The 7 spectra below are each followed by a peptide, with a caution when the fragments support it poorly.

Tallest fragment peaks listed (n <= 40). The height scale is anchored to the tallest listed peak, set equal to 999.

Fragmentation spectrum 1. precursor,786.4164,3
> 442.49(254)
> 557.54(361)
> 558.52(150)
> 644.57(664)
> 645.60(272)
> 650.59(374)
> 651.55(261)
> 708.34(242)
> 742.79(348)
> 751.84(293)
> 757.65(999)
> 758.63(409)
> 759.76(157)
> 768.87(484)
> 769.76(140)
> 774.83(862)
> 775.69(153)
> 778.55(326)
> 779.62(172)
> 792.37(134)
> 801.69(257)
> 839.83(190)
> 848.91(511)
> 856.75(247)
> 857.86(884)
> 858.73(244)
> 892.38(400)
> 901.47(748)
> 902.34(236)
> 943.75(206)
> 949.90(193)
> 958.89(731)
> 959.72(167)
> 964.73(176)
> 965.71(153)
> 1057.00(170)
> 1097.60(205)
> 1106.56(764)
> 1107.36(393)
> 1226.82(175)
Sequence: GVHLSGYSPLGSTGTSVLSDPVVK
Confidence in the match: 90%
Other possibilities: none
Theoretical neutral mass: 2356.2274 Da; Observed mass: 2356.227 Da
What each peak is: 442.49 [y(4)], 557.54 [y(5)], 644.57 [y(6)], 757.65 [y(7)], 856.75 [y(8)], 943.75 [y(9)], 708.34 [b(15)++], 751.84 [b(16)++], 857.86 [b(18)++], 958.89 [b(20)++], 1057.00 [b(22)++], 1106.56 [b(23)++], 742.79 [b(16)-H2O++], 892.38 [b(19)-H2O++], 949.90 [b(20)-H2O++], 558.52 [y(5) isotope], 758.63 [y(7) isotope]

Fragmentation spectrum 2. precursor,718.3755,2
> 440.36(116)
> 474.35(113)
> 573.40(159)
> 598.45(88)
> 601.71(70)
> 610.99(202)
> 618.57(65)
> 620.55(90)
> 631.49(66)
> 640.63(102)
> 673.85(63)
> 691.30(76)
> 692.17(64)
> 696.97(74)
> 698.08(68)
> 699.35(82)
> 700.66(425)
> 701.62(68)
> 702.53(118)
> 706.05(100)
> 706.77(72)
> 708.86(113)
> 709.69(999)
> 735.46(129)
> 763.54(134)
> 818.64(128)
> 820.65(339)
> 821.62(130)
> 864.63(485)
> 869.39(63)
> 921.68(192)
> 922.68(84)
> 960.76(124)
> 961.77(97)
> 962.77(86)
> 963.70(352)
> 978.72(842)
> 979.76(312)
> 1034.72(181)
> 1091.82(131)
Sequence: VGTSIGTGPVDAAYK
Confidence in the match: 99%
Other possibilities: none
Theoretical neutral mass: 1434.7355 Da; Observed mass: 1434.736 Da
What each peak is: 763.54 [y(7)], 820.65 [y(8)], 921.68 [y(9)], 978.72 [y(10)], 1091.82 [y(11)], 640.63 [y(13)++], 960.76 [y(10)-H2O], 631.49 [y(13)-H2O++], 440.36 [b(5)-H2O], 598.45 [b(7)-H2O], 709.69 [precursor-H2O++], 821.62 [y(8) isotope], 922.68 [y(9) isotope], 961.77 [y(10)-H2O isotope], 979.76 [y(10) isotope]

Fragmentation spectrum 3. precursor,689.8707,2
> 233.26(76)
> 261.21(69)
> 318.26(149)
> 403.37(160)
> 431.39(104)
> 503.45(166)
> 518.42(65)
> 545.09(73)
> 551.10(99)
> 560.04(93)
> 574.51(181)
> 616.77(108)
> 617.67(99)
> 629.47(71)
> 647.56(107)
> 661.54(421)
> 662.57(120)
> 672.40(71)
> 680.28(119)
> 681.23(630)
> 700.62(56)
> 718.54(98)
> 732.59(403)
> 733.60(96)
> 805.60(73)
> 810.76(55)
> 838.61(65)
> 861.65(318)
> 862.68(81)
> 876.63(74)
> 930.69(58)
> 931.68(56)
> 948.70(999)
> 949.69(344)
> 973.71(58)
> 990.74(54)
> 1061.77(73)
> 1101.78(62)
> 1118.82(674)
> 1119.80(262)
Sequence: FIGLSEASANTIR
Confidence in the match: 99%
Other possibilities: none
Theoretical neutral mass: 1377.7252 Da; Observed mass: 1377.727 Da
What each peak is: 503.45 [y(4)], 574.51 [y(5)], 661.54 [y(6)], 732.59 [y(7)], 861.65 [y(8)], 948.70 [y(9)], 1061.77 [y(10)], 1118.82 [y(11)], 560.04 [y(11)++], 616.77 [y(12)++], 261.21 [b(2)], 318.26 [b(3)], 431.39 [b(4)], 518.42 [b(5)], 647.56 [b(6)], 718.54 [b(7)], 805.60 [b(8)], 876.63 [b(9)], 990.74 [b(10)], 930.69 [y(9)-H2O], 1101.78 [y(11)-NH3], 551.10 [y(11)-H2O++], 629.47 [b(6)-H2O], 700.62 [b(7)-H2O], 973.71 [b(10)-NH3], 233.26 [a(2)], 403.37 [a(4)], 681.23 [precursor-H2O++], 662.57 [y(6) isotope], 733.60 [y(7) isotope], 862.68 [y(8) isotope], 949.69 [y(9) isotope], 1119.80 [y(11) isotope]

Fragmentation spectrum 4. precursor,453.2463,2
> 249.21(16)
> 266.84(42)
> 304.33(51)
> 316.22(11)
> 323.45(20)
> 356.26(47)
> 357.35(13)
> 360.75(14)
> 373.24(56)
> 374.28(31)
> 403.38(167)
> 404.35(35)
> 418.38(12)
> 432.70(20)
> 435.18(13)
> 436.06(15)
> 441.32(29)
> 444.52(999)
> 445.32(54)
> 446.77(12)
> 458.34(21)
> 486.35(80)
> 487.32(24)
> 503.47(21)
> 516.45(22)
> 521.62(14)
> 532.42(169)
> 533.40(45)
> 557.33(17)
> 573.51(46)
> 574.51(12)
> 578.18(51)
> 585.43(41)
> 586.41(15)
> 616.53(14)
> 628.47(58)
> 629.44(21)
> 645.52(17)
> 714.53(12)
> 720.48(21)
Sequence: QGFGLVER
Confidence in the match: 98%
Other possibilities: none
Theoretical neutral mass: 904.4767 Da; Observed mass: 904.478 Da
What each peak is: 304.33 [y(2)], 403.38 [y(3)], 516.45 [y(4)], 573.51 [y(5)], 720.48 [y(6)], 503.47 [b(5)], 373.24 [b(4)-NH3], 486.35 [b(5)-NH3], 585.43 [b(6)-NH3], 444.52 [precursor-H2O++], 404.35 [y(3) isotope], 487.32 [b(5)-NH3 isotope], 586.41 [b(6)-NH3 isotope]

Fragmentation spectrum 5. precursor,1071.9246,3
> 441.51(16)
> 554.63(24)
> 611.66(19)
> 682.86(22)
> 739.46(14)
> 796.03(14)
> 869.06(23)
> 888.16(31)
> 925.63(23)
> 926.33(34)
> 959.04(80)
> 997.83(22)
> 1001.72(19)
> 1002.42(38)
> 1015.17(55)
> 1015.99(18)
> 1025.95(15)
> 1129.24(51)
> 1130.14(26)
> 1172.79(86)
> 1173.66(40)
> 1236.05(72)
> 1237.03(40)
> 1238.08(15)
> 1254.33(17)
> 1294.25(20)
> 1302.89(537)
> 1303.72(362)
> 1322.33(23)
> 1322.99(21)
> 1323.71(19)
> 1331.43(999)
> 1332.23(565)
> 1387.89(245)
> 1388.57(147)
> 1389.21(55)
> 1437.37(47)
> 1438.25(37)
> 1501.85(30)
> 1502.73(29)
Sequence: VLEVLGPYSIDNGGPLLLKPIYFQGLQNR
Confidence in the match: 60%
Other possibilities: none
Observed mass: 3212.752 Da
What each peak is: 926.33 [b(18)++]

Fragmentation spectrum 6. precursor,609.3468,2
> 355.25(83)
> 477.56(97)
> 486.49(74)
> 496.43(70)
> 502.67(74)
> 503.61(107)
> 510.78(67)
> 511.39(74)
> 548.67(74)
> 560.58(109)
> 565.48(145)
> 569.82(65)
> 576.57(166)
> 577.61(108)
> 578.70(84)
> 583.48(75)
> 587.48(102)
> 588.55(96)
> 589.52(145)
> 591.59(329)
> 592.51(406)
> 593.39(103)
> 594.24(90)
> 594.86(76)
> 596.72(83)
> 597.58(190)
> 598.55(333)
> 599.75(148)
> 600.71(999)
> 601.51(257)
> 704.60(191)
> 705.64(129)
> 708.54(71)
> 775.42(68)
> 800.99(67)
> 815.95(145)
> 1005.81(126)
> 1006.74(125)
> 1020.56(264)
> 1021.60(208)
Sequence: IVTTVQSSGGLR
Confidence in the match: 90%
Other possibilities: none
Theoretical neutral mass: 1216.6776 Da; Observed mass: 1216.679 Da
What each peak is: 576.57 [y(6)], 704.60 [y(7)], 1005.81 [y(10)], 503.61 [y(10)++], 496.43 [b(5)-H2O], 486.49 [a(5)], 600.71 [precursor-H2O++]

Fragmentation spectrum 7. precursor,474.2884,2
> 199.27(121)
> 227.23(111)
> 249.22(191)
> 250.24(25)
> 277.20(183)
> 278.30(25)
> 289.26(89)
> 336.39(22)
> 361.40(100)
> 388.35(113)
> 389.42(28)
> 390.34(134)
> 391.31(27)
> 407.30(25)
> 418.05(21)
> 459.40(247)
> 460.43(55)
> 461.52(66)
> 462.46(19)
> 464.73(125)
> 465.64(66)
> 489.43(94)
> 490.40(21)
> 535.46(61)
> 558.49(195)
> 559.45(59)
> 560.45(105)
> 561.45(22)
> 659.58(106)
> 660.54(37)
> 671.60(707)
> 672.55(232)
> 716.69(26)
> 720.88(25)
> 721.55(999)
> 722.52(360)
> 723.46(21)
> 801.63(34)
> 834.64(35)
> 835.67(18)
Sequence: YILVAVGGR
Confidence in the match: 99%
Other possibilities: none
Theoretical neutral mass: 946.5600 Da; Observed mass: 946.562 Da
What each peak is: 289.26 [y(3)], 388.35 [y(4)], 459.40 [y(5)], 558.49 [y(6)], 671.60 [y(7)], 336.39 [y(7)++], 277.20 [b(2)], 390.34 [b(3)], 489.43 [b(4)], 560.45 [b(5)], 659.58 [b(6)], 716.69 [b(7)], 249.22 [a(2)], 461.52 [a(4)], 389.42 [y(4) isotope], 391.31 [b(3) isotope], 460.43 [y(5) isotope], 490.40 [b(4) isotope], 559.45 [y(6) isotope], 561.45 [b(5) isotope], 660.54 [b(6) isotope], 672.55 [y(7) isotope]

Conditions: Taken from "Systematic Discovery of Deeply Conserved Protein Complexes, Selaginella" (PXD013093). Sample origin: Selaginella moellendorffii. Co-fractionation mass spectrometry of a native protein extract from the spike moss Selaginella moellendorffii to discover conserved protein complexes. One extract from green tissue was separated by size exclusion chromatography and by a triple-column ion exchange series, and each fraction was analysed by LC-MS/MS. Peptides were produced with trypsin as the protease. Mass spectrometer used: Orbitrap Fusion Lumos. Fragment tolerance: 0.5 m/z.